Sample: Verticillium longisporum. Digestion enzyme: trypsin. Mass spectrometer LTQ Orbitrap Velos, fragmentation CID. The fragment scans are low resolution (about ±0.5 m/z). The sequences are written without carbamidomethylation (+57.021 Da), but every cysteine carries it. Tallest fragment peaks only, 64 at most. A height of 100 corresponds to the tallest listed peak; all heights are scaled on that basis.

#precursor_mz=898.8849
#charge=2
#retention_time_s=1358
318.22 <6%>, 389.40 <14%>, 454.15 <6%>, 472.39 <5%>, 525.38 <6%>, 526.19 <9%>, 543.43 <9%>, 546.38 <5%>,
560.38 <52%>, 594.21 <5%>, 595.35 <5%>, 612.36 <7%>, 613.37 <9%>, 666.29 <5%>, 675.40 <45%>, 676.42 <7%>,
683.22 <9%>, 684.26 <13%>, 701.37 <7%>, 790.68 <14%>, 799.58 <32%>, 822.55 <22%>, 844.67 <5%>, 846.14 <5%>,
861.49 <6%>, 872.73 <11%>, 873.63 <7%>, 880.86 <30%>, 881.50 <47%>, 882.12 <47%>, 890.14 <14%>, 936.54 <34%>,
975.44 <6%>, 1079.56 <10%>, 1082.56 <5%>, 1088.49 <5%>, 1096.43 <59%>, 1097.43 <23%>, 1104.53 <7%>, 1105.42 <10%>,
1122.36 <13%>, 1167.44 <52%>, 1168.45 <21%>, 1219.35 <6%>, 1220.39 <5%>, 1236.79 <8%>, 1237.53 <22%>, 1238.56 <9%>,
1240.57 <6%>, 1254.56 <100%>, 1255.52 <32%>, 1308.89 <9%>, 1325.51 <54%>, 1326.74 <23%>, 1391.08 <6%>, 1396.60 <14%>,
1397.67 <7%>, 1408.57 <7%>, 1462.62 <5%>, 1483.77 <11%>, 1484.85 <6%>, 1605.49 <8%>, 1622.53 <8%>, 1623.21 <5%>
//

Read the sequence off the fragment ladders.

The precursor ion at m/z 898.8849 carries charge 2+, so its neutral mass is 1795.755 Da.

Starting from water plus a proton (19.018), the y series reads from the C-terminus:
y2 318.22: +299.20 = possibly L/I + W (order not shown)
y3 389.40: +71.18 = A
y5 560.38: +170.98 = possibly G + N (order not shown)
y6 675.40: +115.02 = D
y7 822.55: +147.15 = F
y8 936.54: +113.99 = N
y9 1096.43: +159.89 = C(+57.02)
y10 1167.44: +71.01 = A
y11 1254.56: +87.12 = S
y12 1325.51: +70.95 = A
y13 1396.60: +71.09 = A
y14 1483.77: +87.17 = S
End of the y ladder to MH+: 312.99 = a stretch that the mass alone does not identify

b ions in order from the N-terminus, measured from a proton (1.007):
b ion 472.39: +471.38 = a stretch that the mass alone does not identify
b ion 543.43: +71.04 = A
b ion 701.37: +157.94 = possibly A + S, or G + T (order not shown)
b ion 861.49: +160.12 = C(+57.02)
b ion 975.44: +113.95 = N
b ion 1122.36: +146.92 = F
b ion 1237.53: +115.17 = D
b ion 1408.57: +171.04 = possibly G + N (order not shown)
b ion 1622.53: +213.96 = possibly D + V, or L/I + T (order not shown)
Beyond the last b ion, up to the whole peptide (MH+, less water): 156.22 = R

From b 1622.53, y 318.22 and the neutral mass: 142.98 = a stretch that the mass alone does not identify

From these steps alone: [312.99 Da]SAASACNFD[171.04 Da]A[142.98 Da]R.

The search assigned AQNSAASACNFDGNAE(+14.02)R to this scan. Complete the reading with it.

AQN weighs 313.139, for the gap of 312.99.
GN weighs 171.064, for the gap of 171.04.
E(+14.02) weighs 143.058, for the gap of 142.98.
The whole peptide comes to 1795.754 Da, against 1795.755 measured.

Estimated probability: 90%
Annotation: y2 = 318.22 | y3 = 389.40 | y5 = 560.38 | y6 = 675.40 | y7 = 822.55 | y8 = 936.54 | y9 = 1096.43 | y10 = 1167.44 | y11 = 1254.56 | y12 = 1325.51 | y13 = 1396.60 | y14 = 1483.77 | y15++ = 799.58 | b5 = 472.39 | b6 = 543.43 | b8 = 701.37 | b9 = 861.49 | b10 = 975.44 | b11 = 1122.36 | b12 = 1237.53 | b14 = 1408.57 | b16 = 1622.53 | y9-NH3 = 1079.56 | b5-H2O = 454.15 | b6-H2O = 525.38 | b6-NH3 = 526.19 | b7-H2O = 612.36 | b7-NH3 = 613.37 | b8-H2O = 683.22 | b8-NH3 = 684.26 | b11-H2O = 1104.53 | b11-NH3 = 1105.42 | b12-H2O = 1219.35 | b15-NH3 = 1462.62 | parent-H2O++ = 890.14 | y6 isotope = 676.42 | y9 isotope = 1097.43 | y10 isotope = 1168.45 | b12 isotope = 1238.56 | y11 isotope = 1255.52 | y13 isotope = 1397.67 | y14 isotope = 1484.85